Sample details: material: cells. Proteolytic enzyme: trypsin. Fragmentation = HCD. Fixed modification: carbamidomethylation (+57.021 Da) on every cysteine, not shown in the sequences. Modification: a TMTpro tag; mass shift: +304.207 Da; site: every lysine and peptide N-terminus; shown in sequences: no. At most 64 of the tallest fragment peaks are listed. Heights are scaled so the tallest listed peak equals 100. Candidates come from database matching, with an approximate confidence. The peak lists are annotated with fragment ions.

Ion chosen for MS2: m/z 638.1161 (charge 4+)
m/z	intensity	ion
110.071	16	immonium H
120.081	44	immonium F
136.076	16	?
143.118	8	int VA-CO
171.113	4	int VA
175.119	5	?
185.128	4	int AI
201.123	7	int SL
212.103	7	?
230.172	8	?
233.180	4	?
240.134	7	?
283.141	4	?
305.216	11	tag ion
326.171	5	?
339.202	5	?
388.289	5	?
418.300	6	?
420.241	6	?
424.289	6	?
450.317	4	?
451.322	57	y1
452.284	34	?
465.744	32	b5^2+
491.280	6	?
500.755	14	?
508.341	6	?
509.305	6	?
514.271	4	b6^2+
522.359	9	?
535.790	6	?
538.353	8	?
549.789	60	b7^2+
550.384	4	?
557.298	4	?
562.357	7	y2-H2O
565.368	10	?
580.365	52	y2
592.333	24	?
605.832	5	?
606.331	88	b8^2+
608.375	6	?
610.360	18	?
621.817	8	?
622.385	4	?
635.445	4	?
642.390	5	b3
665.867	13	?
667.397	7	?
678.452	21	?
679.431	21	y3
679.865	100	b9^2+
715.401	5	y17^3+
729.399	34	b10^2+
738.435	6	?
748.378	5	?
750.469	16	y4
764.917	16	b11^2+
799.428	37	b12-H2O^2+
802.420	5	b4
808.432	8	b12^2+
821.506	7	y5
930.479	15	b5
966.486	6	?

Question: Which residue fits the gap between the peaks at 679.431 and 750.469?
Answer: The match is alanine (A): gap 71.038, residue mass 71.037.

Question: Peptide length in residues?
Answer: Residue count: 18.

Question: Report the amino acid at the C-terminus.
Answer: Lysine (K)

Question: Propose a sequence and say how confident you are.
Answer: TVHCQPAIFVASLAAVEK 99%

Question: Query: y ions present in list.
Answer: y1, y2, y3, y4, y5 and y17.

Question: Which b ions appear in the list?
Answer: b3, b4, b5, b6, b7, b8, b9, b10, b11 and b12.

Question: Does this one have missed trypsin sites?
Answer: No missed cleavages.